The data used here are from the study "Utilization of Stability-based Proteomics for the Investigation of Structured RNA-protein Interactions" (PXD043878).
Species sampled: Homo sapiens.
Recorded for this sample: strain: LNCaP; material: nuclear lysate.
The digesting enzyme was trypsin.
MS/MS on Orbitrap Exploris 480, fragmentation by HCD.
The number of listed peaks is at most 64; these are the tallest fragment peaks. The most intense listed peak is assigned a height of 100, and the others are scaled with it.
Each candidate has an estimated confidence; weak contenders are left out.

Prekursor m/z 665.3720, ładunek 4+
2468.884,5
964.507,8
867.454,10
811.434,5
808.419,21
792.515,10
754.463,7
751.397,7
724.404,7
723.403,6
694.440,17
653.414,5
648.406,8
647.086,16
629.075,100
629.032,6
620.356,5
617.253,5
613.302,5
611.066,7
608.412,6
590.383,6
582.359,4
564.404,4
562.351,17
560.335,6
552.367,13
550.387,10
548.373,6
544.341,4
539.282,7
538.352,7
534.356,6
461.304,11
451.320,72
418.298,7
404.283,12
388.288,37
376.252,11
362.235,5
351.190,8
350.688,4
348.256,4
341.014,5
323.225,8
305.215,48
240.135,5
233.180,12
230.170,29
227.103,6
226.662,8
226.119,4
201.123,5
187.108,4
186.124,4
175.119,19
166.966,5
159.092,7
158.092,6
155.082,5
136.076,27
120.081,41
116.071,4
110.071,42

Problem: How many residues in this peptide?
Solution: A total of 16 residues.

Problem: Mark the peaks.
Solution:
- 451.32: y(1) +K(+304.21)
- 552.37: y(2) +T
- 653.41: y(3) +T
- 754.46: y(4) +T
- 362.24: b(1) +(+304.21)-G
- 461.30: b(2) +V
- 562.35: b(3) +T
- 808.42: b(5) +MD
- 964.51: b(7) +VG
- 544.34: b(3)-H2O
- 534.36: a(3)
- 120.08: F immonium
- 305.22: cleaved tag

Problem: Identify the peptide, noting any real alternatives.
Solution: (+304.21)-GVTMDVGMTK(+304.21)FETTTK(+304.21), confident

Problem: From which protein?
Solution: HBS1-like protein (HBS1L, Q9Y450), residues 323 to 338.

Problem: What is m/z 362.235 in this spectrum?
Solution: m/z 362.235 = b(1); the first residue (G), charge 1+.

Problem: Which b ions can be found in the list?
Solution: b1, b2, b3, b5 and b7.